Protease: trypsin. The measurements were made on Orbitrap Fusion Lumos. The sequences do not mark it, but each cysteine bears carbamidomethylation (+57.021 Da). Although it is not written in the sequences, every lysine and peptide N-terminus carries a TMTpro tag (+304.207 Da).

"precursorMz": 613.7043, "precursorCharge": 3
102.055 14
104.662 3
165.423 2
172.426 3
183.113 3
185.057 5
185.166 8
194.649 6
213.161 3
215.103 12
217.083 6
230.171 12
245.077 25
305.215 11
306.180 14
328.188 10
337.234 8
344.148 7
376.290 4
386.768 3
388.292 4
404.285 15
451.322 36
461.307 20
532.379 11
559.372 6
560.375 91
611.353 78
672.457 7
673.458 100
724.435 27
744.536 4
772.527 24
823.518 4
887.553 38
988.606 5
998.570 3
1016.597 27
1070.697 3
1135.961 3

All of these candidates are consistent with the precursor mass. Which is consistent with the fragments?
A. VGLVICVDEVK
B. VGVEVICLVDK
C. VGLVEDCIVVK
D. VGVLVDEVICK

The answer is D.

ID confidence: high
Fragment ions: 673.458: b(4), 560.375: b(3), 611.353: y(2), 887.553: b(6), 451.322: y(1), 724.435: y(3), 1016.597: b(7), 245.077: internal-DE, 772.527: b(5), 461.307: b(2), 404.285: b(1), 102.055: E immonium, 306.180: y(2)^2, 215.103: internal-VD, 532.379: a(3), 305.215: cleaved tag, 328.188: internal-LVD, 185.166: internal-VL-CO, 344.148: internal-VDE, 217.083: internal-DE-CO, 988.606: a(7), 376.290: a(1), 744.536: a(5), 213.161: internal-VL